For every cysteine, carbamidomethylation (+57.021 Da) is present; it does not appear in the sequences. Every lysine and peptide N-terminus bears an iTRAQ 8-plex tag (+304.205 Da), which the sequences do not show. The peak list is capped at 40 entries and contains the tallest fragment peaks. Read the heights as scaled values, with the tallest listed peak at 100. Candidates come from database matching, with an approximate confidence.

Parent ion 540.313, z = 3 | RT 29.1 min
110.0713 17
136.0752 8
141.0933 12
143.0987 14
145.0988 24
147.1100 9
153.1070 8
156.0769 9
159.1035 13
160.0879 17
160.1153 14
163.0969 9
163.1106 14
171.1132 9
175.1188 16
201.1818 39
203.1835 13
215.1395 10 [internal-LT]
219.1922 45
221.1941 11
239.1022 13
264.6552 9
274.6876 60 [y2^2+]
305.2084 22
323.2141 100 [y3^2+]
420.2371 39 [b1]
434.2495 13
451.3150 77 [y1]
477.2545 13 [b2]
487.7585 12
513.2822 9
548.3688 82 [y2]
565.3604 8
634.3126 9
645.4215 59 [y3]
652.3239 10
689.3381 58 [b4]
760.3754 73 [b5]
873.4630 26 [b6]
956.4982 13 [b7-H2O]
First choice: DGPN(deam)ALTPPK, probability 0.98
Formula: C58[13C]14H119N17[15N]2O22
Order not shown by the fragments: P3-N4

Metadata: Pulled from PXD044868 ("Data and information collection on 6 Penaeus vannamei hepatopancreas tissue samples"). Material from Penaeus vannamei was analysed. Sample conditions: material: hepatopancreas; treatment: white spot syndrome virus infection; time: 12 h post infection. The sample was digested using trypsin. Spectra were acquired on Q Exactive HF.